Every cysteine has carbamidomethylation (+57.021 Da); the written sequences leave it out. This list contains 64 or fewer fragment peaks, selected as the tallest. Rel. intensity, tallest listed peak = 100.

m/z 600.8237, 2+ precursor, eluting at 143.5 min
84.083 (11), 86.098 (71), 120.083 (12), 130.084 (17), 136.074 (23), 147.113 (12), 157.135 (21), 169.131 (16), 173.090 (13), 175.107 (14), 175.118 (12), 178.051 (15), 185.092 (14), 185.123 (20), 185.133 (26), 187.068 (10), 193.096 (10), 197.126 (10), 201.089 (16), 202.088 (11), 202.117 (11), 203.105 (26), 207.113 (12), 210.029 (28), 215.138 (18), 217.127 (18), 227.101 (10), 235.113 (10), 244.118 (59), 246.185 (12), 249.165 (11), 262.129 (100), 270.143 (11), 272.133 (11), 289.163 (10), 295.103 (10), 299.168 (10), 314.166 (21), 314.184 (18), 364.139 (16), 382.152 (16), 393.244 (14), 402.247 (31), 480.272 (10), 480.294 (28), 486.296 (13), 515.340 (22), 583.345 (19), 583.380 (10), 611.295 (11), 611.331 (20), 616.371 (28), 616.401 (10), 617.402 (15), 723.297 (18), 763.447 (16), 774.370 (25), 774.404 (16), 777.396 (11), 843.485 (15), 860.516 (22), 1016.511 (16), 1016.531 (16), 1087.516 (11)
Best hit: LAELYMSFVK (0.99)
Theoretical neutral mass: 1199.6260 Da | Precursor mass error: +5.7 ppm | Neutral mass: 1199.633 Da | Order not shown by the fragments: none
Fragment matches:
147.113 → y1
246.185 → y2
393.244 → y3
480.272 → y4
611.331 → y5
774.370 → y6
1016.511 → y8
1087.516 → y9
185.133 → b2
314.166 → b3
130.084 → y1-NH3
157.135 → a2
86.098 → imm. L/I
120.083 → imm. F
136.074 → imm. Y

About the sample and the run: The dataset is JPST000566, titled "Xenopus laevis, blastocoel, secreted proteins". Species of origin: Xenopus laevis. The peptides result from digestion with trypsin.